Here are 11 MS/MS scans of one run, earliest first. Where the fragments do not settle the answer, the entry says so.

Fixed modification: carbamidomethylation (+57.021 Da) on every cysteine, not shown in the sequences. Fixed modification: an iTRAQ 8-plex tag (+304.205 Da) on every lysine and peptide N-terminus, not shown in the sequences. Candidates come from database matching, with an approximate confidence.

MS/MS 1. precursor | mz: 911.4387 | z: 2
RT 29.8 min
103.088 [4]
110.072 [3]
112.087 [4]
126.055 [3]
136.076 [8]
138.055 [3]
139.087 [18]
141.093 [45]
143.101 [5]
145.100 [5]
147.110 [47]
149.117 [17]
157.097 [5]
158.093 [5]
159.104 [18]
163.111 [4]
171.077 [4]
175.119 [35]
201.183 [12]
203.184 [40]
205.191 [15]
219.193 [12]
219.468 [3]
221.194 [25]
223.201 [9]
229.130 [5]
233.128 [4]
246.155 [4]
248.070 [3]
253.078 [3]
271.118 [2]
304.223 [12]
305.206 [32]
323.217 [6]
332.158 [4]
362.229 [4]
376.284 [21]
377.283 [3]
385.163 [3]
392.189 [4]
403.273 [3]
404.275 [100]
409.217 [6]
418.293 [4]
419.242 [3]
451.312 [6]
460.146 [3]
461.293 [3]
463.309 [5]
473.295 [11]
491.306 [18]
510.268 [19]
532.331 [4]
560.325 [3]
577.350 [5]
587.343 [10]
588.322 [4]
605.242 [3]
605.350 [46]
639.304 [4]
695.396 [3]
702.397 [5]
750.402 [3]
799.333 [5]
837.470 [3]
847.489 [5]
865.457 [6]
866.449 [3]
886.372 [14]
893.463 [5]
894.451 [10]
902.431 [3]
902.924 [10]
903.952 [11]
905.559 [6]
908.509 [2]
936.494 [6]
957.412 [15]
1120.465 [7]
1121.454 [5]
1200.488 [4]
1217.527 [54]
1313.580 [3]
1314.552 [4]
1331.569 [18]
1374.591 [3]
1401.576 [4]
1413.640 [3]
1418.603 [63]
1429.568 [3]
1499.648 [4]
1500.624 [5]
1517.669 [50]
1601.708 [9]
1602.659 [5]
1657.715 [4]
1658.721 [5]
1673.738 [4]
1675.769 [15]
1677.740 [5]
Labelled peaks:
- immonium R-17, 112.087
- immonium Y, 136.076
- y1-17, 158.093
- y1, 175.119
- y2-17, 229.130
- y2, 246.155
- SC internal, 248.070
- PYA internal, 332.158
- a1, 376.284
- y3-17, 392.189
- b1, 404.275
- y3, 409.217
- a2, 463.309
- b2-18, 473.295
- b2, 491.306
- y4, 510.268
- a3, 577.350
- b3-18, 587.343
- b3-17, 588.322
- b3, 605.350
- y5, 639.304
- b4, 702.397
- y6, 799.333
- a5, 837.470
- b5, 865.457
- y7, 886.372
- precursor-18^2+, 902.431
- precursor-17^2+, 902.924
- a6, 908.509
- b6, 936.494
- y8, 957.412
- y9, 1120.465
- y10-17, 1200.488
- y10, 1217.527
- y11-18, 1313.580
- y11-17, 1314.552
- y11, 1331.569
- y12-17, 1401.576
- b10, 1413.640
- y12, 1418.603
Candidate peptides:
#1 VSNPYASCETYAR (prob. 0.99)
Mods: only the fixed ones; Protein: lysozyme (C7M84_005192, Q20AT0); Measured neutral mass: 1820.863 Da; Termini: one end was not made by the enzyme

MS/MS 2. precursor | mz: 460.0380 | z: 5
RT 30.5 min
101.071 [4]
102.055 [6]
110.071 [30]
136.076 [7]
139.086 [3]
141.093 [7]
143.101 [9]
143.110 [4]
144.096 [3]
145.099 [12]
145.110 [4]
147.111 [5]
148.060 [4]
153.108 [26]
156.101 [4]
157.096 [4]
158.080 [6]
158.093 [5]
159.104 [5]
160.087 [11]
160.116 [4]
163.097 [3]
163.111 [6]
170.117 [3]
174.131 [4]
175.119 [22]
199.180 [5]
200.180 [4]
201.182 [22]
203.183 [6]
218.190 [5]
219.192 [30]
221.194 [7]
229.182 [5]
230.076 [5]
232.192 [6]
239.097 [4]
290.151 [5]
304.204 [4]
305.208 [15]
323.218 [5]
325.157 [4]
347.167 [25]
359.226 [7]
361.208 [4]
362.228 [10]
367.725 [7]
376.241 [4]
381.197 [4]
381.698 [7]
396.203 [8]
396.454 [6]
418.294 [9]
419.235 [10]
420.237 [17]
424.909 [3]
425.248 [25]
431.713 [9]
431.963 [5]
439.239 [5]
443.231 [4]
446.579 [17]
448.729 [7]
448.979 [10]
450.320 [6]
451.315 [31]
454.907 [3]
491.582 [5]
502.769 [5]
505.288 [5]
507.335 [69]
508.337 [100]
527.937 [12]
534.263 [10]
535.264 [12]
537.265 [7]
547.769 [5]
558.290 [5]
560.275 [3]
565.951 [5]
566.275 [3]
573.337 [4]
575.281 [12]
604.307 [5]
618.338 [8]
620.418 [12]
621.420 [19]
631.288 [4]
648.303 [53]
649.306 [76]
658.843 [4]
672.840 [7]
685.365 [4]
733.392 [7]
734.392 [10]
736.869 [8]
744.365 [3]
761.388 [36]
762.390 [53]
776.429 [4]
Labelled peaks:
- immonium Q, 101.071
- immonium H, 110.071
- y1-17, 158.093
- y1, 175.119
- y2, 290.151
- y3, 347.167
- b1, 362.228
- b5^2+, 439.239
- y4-17, 443.231
- b10^3+, 491.582
- b11^3+, 537.265
- b7^2+, 547.769
- y5, 573.337
- b12^3+, 575.281
- b8^2+, 604.307
- b9^2+, 672.840
- b10^2+, 736.869
Candidate peptides:
#1 GFRPDGCLHQHNILGDR (prob. 0.55)
#2 another sequence or form (prob. 0.45)
Measured neutral mass: 2295.154 Da

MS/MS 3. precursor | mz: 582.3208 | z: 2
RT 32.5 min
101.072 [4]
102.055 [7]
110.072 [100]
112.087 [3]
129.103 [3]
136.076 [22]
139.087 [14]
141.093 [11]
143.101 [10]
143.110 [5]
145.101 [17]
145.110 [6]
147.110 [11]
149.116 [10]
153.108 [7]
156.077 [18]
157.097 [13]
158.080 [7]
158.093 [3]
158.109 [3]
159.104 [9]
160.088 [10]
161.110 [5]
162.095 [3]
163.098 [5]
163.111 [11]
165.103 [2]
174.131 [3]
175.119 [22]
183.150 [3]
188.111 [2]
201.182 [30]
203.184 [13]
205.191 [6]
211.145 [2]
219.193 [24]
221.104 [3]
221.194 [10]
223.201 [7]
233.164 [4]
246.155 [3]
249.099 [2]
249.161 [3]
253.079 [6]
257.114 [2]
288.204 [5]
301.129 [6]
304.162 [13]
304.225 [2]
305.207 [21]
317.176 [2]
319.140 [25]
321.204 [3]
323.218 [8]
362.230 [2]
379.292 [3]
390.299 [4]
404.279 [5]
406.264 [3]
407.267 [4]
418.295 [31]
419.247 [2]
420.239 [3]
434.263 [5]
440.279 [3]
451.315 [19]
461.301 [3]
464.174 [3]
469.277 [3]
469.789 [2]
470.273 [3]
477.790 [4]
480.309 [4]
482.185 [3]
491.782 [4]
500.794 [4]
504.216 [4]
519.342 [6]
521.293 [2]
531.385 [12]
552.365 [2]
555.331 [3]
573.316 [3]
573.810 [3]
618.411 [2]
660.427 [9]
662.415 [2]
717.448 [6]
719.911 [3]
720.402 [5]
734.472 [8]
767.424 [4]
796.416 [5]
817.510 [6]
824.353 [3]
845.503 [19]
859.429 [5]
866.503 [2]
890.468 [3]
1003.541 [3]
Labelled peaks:
- immonium Q, 101.072
- immonium E, 102.055
- immonium H, 110.072
- immonium Y, 136.076
- y2-18, 301.129
- y2, 319.140
- a1, 390.299
- b1, 418.295
- b6^2+, 491.782
- y4, 504.216
- b2, 531.385
- precursor-18^2+, 573.316
- precursor-17^2+, 573.810
- b3, 660.427
- b4, 717.448
- a5, 817.510
- b5, 845.503
Candidate peptides:
#1 LIEGQHY (prob. 0.95)
Mods: only the fixed ones; Protein: Spectrin alpha chain (C7M84_018870, A0A3R7LUE4); Measured neutral mass: 1162.627 Da; Termini: one end was not made by the enzyme

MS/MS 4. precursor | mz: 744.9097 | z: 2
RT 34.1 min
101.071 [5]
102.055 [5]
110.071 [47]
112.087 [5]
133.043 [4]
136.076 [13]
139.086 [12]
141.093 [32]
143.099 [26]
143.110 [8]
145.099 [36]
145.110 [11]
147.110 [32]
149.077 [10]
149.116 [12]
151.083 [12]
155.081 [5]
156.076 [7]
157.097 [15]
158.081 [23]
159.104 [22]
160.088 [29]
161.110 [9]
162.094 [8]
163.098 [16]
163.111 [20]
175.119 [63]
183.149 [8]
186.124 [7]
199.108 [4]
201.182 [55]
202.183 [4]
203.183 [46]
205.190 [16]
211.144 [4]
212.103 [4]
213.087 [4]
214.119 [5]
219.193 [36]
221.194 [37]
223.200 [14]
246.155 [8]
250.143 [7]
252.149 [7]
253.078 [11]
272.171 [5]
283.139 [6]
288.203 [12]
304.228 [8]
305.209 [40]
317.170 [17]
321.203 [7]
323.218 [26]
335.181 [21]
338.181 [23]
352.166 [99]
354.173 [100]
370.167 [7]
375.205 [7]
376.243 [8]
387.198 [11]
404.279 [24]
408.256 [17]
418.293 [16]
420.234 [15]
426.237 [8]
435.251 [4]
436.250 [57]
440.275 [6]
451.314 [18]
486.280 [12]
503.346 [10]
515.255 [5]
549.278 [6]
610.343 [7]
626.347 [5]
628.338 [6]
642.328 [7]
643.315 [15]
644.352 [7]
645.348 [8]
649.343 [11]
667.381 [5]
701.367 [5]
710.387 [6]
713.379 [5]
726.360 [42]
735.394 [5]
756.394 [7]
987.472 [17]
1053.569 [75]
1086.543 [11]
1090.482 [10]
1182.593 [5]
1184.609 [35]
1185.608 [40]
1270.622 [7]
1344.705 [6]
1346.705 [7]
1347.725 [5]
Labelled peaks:
- immonium Q, 101.071
- immonium R-17, 112.087
- y1, 175.119
- tag ion, 305.209
- y3-17, 370.167
- y3, 387.198
- a1, 408.256
- b1, 436.250
- y4, 515.255
- y5, 628.338
- y6, 756.394
- y9, 1053.569
Candidate peptides:
#1 MPTVQIQPDR (prob. 0.85)
#2 another sequence or form (prob. 0.15)
Mods: only the fixed ones; Protein: Putative basement membrane-specific heparan sulfate proteoglycan core protein isoform X11 (C7M84_005268, A0A3R7SUV3); Measured neutral mass: 1487.805 Da; Termini: one end was not made by the enzyme

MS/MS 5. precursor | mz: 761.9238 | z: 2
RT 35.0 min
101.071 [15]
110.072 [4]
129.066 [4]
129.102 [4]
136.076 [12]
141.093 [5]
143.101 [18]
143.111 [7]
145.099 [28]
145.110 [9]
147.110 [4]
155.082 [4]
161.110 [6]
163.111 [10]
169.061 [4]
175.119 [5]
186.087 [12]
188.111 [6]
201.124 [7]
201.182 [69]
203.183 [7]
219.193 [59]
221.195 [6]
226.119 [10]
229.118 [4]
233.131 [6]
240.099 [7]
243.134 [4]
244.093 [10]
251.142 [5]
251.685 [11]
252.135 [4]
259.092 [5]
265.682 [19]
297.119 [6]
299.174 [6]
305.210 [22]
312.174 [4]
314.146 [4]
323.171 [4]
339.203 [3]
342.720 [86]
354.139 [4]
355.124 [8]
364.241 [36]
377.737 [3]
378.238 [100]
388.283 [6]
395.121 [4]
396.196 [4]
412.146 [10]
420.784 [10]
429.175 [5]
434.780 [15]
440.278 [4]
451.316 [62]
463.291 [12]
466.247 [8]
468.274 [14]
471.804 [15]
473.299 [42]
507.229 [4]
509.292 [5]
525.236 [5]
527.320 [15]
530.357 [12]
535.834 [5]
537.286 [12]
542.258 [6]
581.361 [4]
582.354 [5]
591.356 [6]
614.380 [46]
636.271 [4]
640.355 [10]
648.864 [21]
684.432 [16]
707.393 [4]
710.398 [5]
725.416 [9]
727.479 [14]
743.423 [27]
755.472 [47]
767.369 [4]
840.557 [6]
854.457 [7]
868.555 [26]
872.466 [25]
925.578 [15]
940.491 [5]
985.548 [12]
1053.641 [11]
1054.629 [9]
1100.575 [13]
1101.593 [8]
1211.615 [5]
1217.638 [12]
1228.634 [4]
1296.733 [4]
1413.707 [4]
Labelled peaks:
- immonium Y, 136.076
- tag ion, 305.210
- a1, 440.278
- y1, 451.316
- b1, 468.274
- b2, 581.361
- y2, 582.354
- b3, 710.398
- b5, 940.491
Candidate peptides:
#1 YLETEMK isolated at M+1 (prob. 0.45)
#2 another sequence or form (prob. 0.55)
Measured neutral mass: 1521.833 Da (M+1 peak)

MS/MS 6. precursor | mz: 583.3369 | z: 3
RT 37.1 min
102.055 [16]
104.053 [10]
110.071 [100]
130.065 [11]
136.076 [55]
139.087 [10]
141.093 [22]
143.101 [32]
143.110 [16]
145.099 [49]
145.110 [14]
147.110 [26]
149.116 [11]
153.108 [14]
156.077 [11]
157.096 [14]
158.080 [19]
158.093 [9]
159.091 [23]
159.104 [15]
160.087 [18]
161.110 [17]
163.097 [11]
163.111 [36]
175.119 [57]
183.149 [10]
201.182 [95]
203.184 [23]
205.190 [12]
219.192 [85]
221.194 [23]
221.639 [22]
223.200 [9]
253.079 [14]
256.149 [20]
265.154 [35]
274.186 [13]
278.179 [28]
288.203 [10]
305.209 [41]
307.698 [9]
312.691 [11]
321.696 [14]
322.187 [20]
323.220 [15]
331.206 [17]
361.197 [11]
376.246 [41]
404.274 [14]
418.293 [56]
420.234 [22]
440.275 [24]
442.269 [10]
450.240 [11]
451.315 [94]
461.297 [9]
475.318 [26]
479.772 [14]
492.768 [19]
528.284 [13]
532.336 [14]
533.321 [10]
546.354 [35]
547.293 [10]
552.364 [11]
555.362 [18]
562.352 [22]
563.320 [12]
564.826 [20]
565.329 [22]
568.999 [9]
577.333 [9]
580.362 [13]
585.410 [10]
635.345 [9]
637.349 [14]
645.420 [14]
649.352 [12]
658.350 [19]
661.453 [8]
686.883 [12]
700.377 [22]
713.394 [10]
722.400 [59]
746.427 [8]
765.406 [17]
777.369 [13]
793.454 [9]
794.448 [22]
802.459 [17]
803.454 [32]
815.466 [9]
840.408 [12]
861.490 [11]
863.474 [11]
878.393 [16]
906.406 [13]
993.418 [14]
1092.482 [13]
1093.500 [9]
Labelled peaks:
- immonium E, 102.055
- b1, 376.246
- y1, 451.315
- b2, 475.318
- b3, 546.354
- y2-18, 562.352
- precursor-18^3+, 577.333
- y2, 580.362
- y9^2+, 637.349
- b4, 645.420
- y10^2+, 686.883
Candidate peptides:
#1 AVAVSTEALEK and a sodium ion in place of a proton (+21.982 Da), position not fixed by the fragments (prob. 0.40)
#2 another sequence or form (prob. 0.60)
Measured neutral mass: 1746.989 Da

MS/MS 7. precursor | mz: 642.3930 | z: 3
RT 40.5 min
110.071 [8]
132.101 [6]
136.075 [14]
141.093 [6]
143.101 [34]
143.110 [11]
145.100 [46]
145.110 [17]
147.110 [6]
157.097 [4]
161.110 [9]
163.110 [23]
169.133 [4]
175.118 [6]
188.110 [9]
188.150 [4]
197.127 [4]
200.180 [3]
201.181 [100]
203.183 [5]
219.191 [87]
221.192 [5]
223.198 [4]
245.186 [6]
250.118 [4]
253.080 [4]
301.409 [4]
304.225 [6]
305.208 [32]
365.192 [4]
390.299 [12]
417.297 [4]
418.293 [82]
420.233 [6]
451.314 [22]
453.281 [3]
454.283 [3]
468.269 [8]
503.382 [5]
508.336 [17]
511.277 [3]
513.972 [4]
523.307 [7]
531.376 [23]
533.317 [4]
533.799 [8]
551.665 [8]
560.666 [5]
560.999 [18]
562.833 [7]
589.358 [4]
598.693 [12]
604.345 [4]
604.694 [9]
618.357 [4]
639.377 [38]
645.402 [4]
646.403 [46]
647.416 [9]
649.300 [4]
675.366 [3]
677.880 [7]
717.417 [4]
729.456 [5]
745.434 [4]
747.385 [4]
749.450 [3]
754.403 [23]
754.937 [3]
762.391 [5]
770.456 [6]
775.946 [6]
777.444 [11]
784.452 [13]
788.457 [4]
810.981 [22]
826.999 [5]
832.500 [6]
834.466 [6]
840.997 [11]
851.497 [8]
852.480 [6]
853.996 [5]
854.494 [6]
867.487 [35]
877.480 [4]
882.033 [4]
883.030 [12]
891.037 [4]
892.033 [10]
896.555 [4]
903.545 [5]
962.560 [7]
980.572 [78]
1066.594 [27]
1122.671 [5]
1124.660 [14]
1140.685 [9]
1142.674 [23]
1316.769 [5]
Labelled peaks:
- y1, 132.101
- immonium Y, 136.075
- y2, 245.186
- b1, 468.269
- b6-17^2+, 677.880
- y10^2+, 729.456
- b8-17^2+, 775.946
- b8^2+, 784.452
- b9^2+, 840.997
- y8, 896.555
Candidate peptides:
#1 YKEEGRPVIIL (prob. 0.40)
#2 another sequence or form (prob. 0.60)
Measured neutral mass: 1924.157 Da

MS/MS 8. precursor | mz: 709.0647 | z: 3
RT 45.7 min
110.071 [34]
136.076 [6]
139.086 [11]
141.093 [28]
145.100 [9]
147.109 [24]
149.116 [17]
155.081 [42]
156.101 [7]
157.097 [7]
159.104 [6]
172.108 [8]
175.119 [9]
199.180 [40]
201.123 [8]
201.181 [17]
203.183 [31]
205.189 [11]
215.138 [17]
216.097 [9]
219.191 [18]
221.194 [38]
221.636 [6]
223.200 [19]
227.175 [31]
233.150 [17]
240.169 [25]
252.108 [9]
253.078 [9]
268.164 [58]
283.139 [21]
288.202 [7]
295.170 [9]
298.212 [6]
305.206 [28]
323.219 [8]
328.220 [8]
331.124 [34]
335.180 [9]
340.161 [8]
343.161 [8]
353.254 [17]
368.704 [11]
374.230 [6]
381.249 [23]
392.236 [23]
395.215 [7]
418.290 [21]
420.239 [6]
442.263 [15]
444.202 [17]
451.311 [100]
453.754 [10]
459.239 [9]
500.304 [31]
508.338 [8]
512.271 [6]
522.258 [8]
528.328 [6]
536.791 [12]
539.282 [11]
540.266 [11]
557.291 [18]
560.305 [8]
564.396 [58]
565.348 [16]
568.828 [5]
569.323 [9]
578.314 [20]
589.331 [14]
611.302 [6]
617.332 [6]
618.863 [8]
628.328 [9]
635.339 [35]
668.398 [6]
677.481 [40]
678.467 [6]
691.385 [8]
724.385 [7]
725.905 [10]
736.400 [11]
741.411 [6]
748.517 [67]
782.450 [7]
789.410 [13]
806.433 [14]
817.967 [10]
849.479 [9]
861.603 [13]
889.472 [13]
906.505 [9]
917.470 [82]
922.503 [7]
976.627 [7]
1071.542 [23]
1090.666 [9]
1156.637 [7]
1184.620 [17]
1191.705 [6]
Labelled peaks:
- immonium H, 110.071
- b1^2+, 221.636
- b2^2+, 295.170
- tag ion, 305.206
- b3^2+, 368.704
- b1, 442.263
- y1, 451.311
- b5^2+, 453.754
- b7-18^2+, 536.791
- y2, 565.348
- b2, 589.331
- b3, 736.400
- b4, 849.479
- b5, 906.505
- y5, 922.503
Candidate peptides:
#1 HFFLGPSLEDINK (prob. 0.65)
#2 another sequence or form (prob. 0.35)
Measured neutral mass: 2124.172 Da

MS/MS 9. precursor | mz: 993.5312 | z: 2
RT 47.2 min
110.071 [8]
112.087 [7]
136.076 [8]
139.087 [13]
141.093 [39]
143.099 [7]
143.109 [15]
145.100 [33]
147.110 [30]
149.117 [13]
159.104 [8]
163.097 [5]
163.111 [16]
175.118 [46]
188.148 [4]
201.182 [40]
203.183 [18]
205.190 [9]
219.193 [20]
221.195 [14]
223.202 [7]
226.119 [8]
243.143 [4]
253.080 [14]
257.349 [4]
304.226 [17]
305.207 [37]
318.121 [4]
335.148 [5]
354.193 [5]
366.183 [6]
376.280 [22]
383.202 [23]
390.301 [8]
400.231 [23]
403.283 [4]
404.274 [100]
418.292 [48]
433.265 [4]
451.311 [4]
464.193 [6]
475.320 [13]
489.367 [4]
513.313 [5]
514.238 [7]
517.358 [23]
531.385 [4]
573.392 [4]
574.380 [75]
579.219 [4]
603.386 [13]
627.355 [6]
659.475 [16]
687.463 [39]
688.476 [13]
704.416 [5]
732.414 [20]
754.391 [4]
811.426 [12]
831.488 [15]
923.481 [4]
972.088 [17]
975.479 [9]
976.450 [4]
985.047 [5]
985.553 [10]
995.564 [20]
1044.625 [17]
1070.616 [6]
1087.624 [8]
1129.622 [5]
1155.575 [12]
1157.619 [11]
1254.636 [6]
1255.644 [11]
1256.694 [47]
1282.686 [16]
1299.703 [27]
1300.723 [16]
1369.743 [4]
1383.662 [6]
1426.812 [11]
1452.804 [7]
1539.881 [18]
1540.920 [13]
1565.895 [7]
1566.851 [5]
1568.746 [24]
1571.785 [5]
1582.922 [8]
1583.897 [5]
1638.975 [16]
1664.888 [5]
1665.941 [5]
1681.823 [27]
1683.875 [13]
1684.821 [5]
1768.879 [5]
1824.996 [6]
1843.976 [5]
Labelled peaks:
- immonium R-17, 112.087
- immonium Y, 136.076
- y1, 175.118
- y3-17, 383.202
- a1, 390.301
- y3, 400.231
- b1, 418.292
- b2, 475.320
- y4, 513.313
- b3, 603.386
- y5, 627.355
- b4, 732.414
- b5, 831.488
- y7-17, 975.479
- a7, 1129.622
- y8, 1155.575
- b7, 1157.619
- y9, 1254.636
- y10, 1383.662
- y12, 1568.746
- b11, 1683.875
Candidate peptides:
#1 LGQEVYYW[+15.9949]NLPQR (prob. 0.90)
Mods: oxidation on W8; Protein: Putative basement membrane-specific heparan sulfate proteoglycan core protein isoform X11 (C7M84_005268, A0A3R7SUV3); Measured neutral mass: 1985.048 Da

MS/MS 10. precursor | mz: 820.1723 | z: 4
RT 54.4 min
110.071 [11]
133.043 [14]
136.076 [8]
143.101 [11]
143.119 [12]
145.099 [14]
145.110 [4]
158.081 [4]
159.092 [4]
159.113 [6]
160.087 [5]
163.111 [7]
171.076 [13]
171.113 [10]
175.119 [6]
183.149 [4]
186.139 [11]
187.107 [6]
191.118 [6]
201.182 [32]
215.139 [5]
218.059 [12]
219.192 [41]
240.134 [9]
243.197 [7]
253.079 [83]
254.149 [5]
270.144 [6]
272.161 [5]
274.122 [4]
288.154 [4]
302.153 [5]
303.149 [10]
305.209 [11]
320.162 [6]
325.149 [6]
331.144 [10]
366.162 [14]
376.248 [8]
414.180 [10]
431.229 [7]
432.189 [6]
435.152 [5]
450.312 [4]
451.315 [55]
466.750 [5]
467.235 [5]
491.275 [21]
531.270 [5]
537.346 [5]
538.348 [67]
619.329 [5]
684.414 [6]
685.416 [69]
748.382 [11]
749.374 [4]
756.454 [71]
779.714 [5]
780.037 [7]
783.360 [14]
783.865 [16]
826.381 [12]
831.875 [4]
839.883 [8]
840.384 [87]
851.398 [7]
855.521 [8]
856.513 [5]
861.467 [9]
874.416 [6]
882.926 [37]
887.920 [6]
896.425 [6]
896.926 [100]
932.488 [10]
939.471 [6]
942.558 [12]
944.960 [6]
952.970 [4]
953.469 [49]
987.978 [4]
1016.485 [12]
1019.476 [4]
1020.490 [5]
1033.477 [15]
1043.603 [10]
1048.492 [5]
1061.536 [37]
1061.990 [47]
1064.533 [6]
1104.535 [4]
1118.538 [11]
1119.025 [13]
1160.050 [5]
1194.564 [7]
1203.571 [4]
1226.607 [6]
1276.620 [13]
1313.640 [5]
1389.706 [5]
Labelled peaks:
- immonium H, 110.071
- immonium C(cam), 133.043
- immonium Y, 136.076
- GIT-18 internal, 254.149
- TSV-18 internal, 270.144
- GIT internal, 272.161
- TSV internal, 288.154
- tag ion, 305.209
- ICG internal, 331.144
- b1, 376.248
- CGIT internal, 432.189
- y1, 451.315
- b2, 491.275
- y2, 538.348
- b3, 619.329
- y3, 685.416
- b4, 748.382
- y4, 756.454
- b12^2+, 839.883
- y5, 855.521
- b5, 861.467
- b13^2+, 896.425
- b6, 932.488
- y6, 942.558
- b14^2+, 952.970
- y7, 1043.603
- b7-18, 1061.536
- b18-17^2+, 1160.050
- b19-17^2+, 1203.571
Candidate peptides:
#1 ADQELAM[+15.9949]YSHDN[-17.0265]IICGITSVAFSK (prob. 0.25)
#2 ADQELAMYSH[+15.9949]DN[-17.0265]IICGITSVAFSK (prob. 0.10)
#3 another sequence or form (prob. 0.65)
The fragments leave the site open.
Measured neutral mass: 3276.660 Da

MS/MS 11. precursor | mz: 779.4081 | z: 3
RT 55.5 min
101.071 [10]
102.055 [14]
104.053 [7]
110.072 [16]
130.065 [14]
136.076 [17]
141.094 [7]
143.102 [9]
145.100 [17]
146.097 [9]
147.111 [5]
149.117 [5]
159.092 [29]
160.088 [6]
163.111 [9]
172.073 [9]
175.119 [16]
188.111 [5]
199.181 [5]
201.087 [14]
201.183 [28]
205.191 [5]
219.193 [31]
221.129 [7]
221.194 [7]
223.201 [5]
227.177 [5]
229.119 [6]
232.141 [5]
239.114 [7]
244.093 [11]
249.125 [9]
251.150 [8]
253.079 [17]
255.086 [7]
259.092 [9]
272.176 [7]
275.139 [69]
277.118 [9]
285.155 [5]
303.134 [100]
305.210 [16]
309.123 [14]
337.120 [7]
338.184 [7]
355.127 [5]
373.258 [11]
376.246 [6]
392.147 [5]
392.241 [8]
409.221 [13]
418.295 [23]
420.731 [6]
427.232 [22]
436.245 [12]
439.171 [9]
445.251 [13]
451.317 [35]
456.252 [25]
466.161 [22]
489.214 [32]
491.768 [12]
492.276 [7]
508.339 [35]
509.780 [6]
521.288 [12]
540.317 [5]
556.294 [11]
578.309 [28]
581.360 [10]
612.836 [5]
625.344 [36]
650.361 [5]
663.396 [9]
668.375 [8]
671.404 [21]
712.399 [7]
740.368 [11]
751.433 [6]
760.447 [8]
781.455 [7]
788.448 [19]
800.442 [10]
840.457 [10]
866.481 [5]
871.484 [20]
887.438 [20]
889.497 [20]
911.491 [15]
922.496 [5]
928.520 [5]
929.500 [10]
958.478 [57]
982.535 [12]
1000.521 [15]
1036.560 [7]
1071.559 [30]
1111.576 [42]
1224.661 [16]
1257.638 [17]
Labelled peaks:
- immonium Q, 101.071
- immonium E, 102.055
- immonium H, 110.072
- b1, 392.241
- y4-18, 409.221
- y4, 427.232
- y8-17^2+, 456.252
- b2, 521.288
- y5, 540.317
- b3, 578.309
- y6-18, 650.361
- y6, 668.375
- a5, 760.447
- y7, 781.455
- b5, 788.448
- b6-18, 871.484
- b6, 889.497
- y8-17, 911.491
- y8, 928.520
- b7, 1036.560
Candidate peptides:
#1 SEGPLTFEDQFIQLHTGL (prob. 0.99)
Mods: only the fixed ones; Measured neutral mass: 2335.202 Da; Termini: one end was not made by the enzyme

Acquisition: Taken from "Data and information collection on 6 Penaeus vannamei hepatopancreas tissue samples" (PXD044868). The sample was sourced from Penaeus vannamei. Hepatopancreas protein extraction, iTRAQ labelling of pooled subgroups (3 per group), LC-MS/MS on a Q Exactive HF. Conditions of this sample: material: hepatopancreas; treatment: white spot syndrome virus infection; time: 12 h post infection. Protein digestion was performed with trypsin. The spectra were recorded on Q Exactive HF.